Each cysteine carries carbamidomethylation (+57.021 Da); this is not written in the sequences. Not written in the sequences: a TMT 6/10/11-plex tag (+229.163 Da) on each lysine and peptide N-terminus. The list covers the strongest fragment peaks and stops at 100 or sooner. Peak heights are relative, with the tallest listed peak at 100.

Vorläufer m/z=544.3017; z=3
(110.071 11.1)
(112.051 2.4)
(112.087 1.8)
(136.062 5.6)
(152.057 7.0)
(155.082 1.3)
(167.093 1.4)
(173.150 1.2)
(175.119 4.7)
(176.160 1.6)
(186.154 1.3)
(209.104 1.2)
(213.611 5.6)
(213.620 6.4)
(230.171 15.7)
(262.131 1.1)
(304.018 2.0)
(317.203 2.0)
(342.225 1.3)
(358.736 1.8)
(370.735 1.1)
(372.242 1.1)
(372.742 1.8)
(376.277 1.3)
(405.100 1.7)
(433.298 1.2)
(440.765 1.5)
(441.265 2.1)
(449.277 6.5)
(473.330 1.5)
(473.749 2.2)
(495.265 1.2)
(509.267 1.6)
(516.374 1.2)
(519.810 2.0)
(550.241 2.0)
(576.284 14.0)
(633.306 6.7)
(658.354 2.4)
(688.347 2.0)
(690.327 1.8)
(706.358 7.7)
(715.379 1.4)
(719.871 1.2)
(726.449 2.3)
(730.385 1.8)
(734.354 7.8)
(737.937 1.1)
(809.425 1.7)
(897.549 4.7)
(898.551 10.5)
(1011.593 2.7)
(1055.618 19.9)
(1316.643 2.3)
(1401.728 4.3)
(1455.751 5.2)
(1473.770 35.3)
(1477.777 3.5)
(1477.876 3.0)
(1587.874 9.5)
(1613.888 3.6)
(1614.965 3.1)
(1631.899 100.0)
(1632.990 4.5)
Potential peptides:
- SGSDGTPGPGKGR (almost certain)
Elemental formula: C62[13C]8H117N19[15N]2O23; Precursor error: -0.5 ppm; Bond coverage: 6 of 12; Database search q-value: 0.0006; Protein: LIM domain-containing protein ajuba (AJUBA, Q96IF1); Position in protein: 25-37; Species: Homo sapiens; Precursor neutral mass: 1629.883 Da; Residues whose order the peaks leave open: G2-D4, P7-G8, P9-G12
Matched peaks: 1055.618 -> y9 | 230.171 -> whole tag | 576.284 -> b4 | 734.354 -> b6 | 706.358 -> a6 | 633.306 -> b5 | 449.277 -> y7^2+ | 175.119 -> y1 | 897.549 -> y7 | 726.449 -> y5-NH3 | 317.203 -> b1 | 112.087 -> immonium R-NH3 | 440.765 -> y7-NH3^2+ | 372.242 -> y5^2+

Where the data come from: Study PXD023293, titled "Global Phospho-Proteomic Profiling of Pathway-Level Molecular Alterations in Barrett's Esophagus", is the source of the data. This sample is of Homo sapiens origin. Recorded for this sample: material: esophageal biopsy; multiplexed: Barrett's esophagus, paired adjacent normal and non-Barrett's control biopsies. Proteolysis was carried out with trypsin. Measurements were performed with Q Exactive HF-X as the instrument. Fragments with a clear isotope pattern were recalculated as singly charged ions.